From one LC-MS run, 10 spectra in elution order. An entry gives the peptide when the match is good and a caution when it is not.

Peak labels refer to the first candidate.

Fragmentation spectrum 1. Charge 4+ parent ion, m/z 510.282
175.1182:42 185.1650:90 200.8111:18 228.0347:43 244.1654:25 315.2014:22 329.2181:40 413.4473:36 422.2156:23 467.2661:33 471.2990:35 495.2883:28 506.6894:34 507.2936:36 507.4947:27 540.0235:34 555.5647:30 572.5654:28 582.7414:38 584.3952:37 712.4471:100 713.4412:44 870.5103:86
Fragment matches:
| m/z | ion |
|---|---|
| 712.45 | y7 |
| 185.17 | a2 |
| 870.51 | y9 |
| 584.40 | y5 |
| 471.30 | y4 |
| 495.29 | b5-H2O |
| 244.17 | y2 |
Proposed sequence: VIDKGPGGGSTAQGTGALARPK
Conf.: 60%

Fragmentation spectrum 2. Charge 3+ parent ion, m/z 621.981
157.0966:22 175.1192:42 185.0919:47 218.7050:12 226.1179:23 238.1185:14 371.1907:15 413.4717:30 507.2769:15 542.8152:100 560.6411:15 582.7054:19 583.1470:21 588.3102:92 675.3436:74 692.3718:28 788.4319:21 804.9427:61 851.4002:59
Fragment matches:
| m/z | ion |
|---|---|
| 588.31 | y6 |
| 675.34 | y7 |
| 851.40 | b7 |
| 185.09 | int(SP) |
| 175.12 | y1 |
| 226.12 | int(QP) |
| 157.10 | int(SP-CO) |
| 788.43 | y8 |
| 507.28 | y10²⁺ |
| 371.19 | b3 |
Proposed sequence: LEQHSQQPQLSPATSGR
Conf.: 90%
Calculated monoisotopic mass: 1862.9235 Da
Cleavages seen: 6 of 16

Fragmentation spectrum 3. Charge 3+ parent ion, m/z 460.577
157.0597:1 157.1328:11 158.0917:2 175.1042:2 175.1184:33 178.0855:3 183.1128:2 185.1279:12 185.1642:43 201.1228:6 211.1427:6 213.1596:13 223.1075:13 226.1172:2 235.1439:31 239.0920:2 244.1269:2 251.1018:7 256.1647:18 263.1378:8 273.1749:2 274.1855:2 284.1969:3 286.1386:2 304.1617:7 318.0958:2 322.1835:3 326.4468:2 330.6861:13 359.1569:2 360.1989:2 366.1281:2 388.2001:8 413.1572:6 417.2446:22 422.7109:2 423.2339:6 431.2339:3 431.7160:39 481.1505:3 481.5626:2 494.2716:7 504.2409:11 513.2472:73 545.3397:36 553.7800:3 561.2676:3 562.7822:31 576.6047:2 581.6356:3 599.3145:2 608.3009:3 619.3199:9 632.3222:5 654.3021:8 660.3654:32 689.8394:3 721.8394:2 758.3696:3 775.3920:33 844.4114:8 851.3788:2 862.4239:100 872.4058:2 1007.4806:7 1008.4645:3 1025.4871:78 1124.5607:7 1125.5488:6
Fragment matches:
| m/z | ion |
|---|---|
| 862.42 | y7 |
| 1025.49 | y8 |
| 513.25 | y8²⁺ |
| 185.16 | int(LV-CO) |
| 431.72 | y7²⁺ |
| 545.34 | y4 |
| 175.12 | y1 |
| 775.39 | y6 |
| 660.37 | y5 |
| 562.78 | y9²⁺ |
| 235.14 | int(VY-CO) |
| 417.24 | y3 |
| 256.16 | b3 |
| 330.69 | y5²⁺ |
| 213.16 | int(LV) |
| 223.11 | int(YS-CO) |
| 185.13 | int(AL) |
| 504.24 | y8-H2O²⁺ |
| 157.13 | int(AL-CO) |
| 619.32 | y10²⁺ |
| 844.41 | y7-H2O |
| 263.14 | int(VY) |
| 388.20 | y6²⁺ |
| 1124.56 | y9 |
| 1007.48 | y8-H2O |
| 304.16 | y2 |
| 251.10 | int(YS) |
| 1008.46 | y8-NH3 |
| 553.78 | y9-H2O²⁺ |
| 758.37 | y6-NH3 |
| 284.20 | int(ALV) |
| 158.09 | y1-NH3 |
| 422.71 | y7-H2O²⁺ |
| 273.17 | y4²⁺ |
| 244.13 | int(DK) |
| 366.13 | int(YSD) |
| 359.16 | int(DDK) |
Proposed sequence: AALVYSDDKLER
Conf.: 99%
Calculated monoisotopic mass: 1378.7092 Da
Cleavages seen: 10 of 11

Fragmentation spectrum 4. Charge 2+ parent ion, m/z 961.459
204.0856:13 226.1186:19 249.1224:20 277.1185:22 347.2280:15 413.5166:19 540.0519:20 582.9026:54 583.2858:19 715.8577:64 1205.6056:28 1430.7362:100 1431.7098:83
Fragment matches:
| m/z | ion |
|---|---|
| 1430.74 | y13 |
| 715.86 | y13²⁺ |
| 1205.61 | y11 |
| 277.12 | b2 |
| 249.12 | a2 |
| 226.12 | int(QP) |
| 347.23 | y3 |
Proposed sequence: FESQPQSQEVTEGQTVK
Conf.: 90%
Calculated monoisotopic mass: 1920.9065 Da
Cleavages seen: 4 of 16

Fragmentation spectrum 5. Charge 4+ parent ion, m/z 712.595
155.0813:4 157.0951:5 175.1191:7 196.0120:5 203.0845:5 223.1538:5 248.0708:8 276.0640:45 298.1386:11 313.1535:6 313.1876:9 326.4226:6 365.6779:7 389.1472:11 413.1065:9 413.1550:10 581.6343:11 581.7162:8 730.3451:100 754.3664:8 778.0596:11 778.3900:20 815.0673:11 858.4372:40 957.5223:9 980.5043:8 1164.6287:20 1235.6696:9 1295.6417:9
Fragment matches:
| m/z | ion |
|---|---|
| 730.35 | y6 |
| 276.06 | b2 |
| 858.44 | y7 |
| 389.15 | b3 |
| 957.52 | y8 |
| 313.19 | int(LQA) |
| 248.07 | a2 |
| 175.12 | y1 |
| 365.68 | y6²⁺ |
Proposed sequence: DC(cam)LQALEDGHSTSSIYLVKPENTNR
Conf.: 90%
Calculated monoisotopic mass: 2846.3505 Da
Cleavages seen: 6 of 24

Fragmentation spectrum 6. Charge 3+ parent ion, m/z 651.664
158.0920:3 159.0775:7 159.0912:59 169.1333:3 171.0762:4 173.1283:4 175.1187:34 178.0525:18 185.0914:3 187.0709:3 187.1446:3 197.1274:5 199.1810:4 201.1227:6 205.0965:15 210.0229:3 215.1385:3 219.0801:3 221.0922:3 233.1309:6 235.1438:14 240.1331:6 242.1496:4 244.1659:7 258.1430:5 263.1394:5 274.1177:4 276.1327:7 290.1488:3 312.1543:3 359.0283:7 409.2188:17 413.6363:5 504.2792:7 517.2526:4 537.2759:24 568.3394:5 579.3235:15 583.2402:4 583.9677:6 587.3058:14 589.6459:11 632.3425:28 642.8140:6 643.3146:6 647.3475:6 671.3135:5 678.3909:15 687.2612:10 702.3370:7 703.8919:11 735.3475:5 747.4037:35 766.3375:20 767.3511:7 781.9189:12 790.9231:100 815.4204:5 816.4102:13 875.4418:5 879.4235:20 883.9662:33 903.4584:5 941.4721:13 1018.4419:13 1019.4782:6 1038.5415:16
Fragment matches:
| m/z | ion |
|---|---|
| 790.92 | y13²⁺ |
| 159.09 | imm. W |
| 747.40 | y12²⁺ |
| 175.12 | y1 |
| 883.97 | y14²⁺ |
| 678.39 | y5 |
| 579.32 | y4 |
| 941.47 | y15²⁺ |
| 781.92 | y13-H2O²⁺ |
| 589.65 | y14³⁺ |
| 703.89 | y11²⁺ |
| 159.08 | a2 |
| 504.28 | int(VQLY) |
| 240.13 | int(EK-H2O) |
| 647.35 | y10²⁺ |
| 201.12 | int(SL) |
| 875.44 | y14-NH3²⁺ |
| 258.14 | int(EK) |
| 242.15 | int(QL) |
| 274.12 | int(WS) |
| 173.13 | int(SL-CO) |
| 187.07 | b2 |
| 158.09 | y1-NH3 |
Proposed sequence: ADWSSLSRDEKVQLYR
Conf.: 99%
Calculated monoisotopic mass: 1951.9752 Da
Cleavages seen: 9 of 15

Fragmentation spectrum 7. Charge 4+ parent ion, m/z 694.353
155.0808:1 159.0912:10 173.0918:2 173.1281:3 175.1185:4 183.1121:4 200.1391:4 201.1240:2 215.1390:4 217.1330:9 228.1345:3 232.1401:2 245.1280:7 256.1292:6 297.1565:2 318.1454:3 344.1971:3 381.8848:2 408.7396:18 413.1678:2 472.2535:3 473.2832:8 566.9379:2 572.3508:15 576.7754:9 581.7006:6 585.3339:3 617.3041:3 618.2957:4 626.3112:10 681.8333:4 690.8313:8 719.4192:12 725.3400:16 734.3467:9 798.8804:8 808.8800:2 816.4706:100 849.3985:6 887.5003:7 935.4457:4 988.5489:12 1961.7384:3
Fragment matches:
| m/z | ion |
|---|---|
| 816.47 | y7 |
| 408.74 | y7²⁺ |
| 725.34 | b14-H2O²⁺ |
| 572.35 | y5 |
| 719.42 | y6 |
| 988.55 | y9 |
| 626.31 | b12²⁺ |
| 734.35 | b14²⁺ |
| 217.13 | int(PF-CO) |
| 576.78 | b11²⁺ |
| 798.88 | b15-H2O²⁺ |
| 690.83 | b13²⁺ |
| 473.28 | y4 |
| 245.13 | int(PF) |
| 887.50 | y8 |
| 849.40 | b16-H2O²⁺ |
| 256.13 | int(PSA) |
| 215.14 | a2 |
| 175.12 | y1 |
| 200.14 | int(VQ-CO) |
| 935.45 | b18-H2O²⁺ |
| 472.25 | int(PFVQ) |
| 228.13 | int(VQ) |
| 617.30 | b12-H2O²⁺ |
| 344.20 | int(PFV) |
| 318.15 | int(M(ox)AV) |
| 232.14 | y2 |
| 173.09 | int(TA) |
| 155.08 | int(TA-H2O) |
Proposed sequence: EIGHKNPSAM(ox)AVESFTATAPFVQIGR
Conf.: 90%
Calculated monoisotopic mass: 2773.3857 Da
Cleavages seen: 12 of 25

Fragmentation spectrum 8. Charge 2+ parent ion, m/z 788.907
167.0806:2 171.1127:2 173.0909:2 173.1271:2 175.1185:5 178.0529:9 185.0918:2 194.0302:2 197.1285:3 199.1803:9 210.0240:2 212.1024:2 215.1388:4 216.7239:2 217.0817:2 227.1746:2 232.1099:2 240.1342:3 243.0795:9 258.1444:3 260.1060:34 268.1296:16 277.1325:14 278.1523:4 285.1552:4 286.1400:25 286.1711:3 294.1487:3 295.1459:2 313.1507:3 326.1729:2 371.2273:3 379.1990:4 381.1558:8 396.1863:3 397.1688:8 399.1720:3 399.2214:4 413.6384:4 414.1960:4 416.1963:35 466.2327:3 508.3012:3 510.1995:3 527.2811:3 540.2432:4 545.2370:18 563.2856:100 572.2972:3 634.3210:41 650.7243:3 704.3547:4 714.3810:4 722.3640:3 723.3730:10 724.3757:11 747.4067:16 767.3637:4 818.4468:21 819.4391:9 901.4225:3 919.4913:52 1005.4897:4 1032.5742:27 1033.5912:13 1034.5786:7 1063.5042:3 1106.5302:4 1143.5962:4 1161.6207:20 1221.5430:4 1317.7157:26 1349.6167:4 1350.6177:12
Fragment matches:
| m/z | ion |
|---|---|
| 563.29 | y5 |
| 634.32 | y6 |
| 818.45 | y8 |
| 747.41 | y7 |
| 175.12 | y1 |
Proposed sequence: RIEISC(cam)ALATEASR
Conf.: 90%
Calculated monoisotopic mass: 1575.8039 Da
Cleavages seen: 5 of 13

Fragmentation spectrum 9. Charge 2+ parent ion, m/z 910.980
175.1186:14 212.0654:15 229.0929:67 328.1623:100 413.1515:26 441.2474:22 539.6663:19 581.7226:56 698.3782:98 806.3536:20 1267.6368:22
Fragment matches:
| m/z | ion |
|---|---|
| 328.16 | b3 |
| 698.38 | y6 |
| 229.09 | b2 |
| 441.25 | b4 |
| 1267.64 | y11 |
| 212.07 | b2-NH3 |
Proposed sequence: NNVLIVC(cam)VPNPPLDEK
Conf.: 90%
Calculated monoisotopic mass: 1819.9502 Da
Cleavages seen: 5 of 15

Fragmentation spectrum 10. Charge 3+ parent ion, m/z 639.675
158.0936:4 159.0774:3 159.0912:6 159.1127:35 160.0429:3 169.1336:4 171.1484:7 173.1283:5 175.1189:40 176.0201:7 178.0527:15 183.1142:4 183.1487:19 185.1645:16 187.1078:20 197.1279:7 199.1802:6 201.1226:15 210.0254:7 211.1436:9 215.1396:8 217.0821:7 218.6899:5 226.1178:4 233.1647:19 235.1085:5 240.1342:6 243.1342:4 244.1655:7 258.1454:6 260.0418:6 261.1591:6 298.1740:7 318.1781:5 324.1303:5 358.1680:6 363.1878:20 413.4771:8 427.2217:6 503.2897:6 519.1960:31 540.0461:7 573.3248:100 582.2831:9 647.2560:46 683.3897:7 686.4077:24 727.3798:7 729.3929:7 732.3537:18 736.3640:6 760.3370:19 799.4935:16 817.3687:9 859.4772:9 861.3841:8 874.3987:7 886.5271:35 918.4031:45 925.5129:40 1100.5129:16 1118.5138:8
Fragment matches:
| m/z | ion |
|---|---|
| 573.32 | y5 |
| 647.26 | b5 |
| 918.40 | b8 |
| 886.53 | y8 |
| 519.20 | b4 |
| 686.41 | y6 |
| 363.19 | y3 |
| 183.15 | int(LP-CO) |
| 760.34 | b6 |
| 799.49 | y7 |
| 1100.51 | b10-H2O |
| 201.12 | int(LS) |
| 211.14 | int(LP) |
| 215.14 | int(LT) |
| 1118.51 | b10 |
| 861.38 | b7 |
| 217.08 | int(SE) |
| 298.17 | int(PLS) |
| 197.13 | int(LT-H2O) |
| 258.15 | y2-H2O |
| 173.13 | int(LS-CO) |
| 324.13 | b5²⁺ |
| 183.11 | int(LS-H2O) |
| 159.08 | int(TG) |
Proposed sequence: C(cam)RSDQLTGLSLLPLSEK
Conf.: 99%
Calculated monoisotopic mass: 1916.0037 Da
Cleavages seen: 10 of 16

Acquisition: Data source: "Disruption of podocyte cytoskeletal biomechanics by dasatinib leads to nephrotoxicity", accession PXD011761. The biological material was derived from Mus musculus. Recorded for this sample: strain: conditionally immortalized mouse podocyte line; material: differentiated podocytes (cultured cells); treatment: dasatinib; dose: 2 µM; time: 1 h treatment; extract: phosphotyrosine immunoprecipitation, in-gel trypsin digest. Protein cleavage by trypsin. Data acquired on Q Exactive.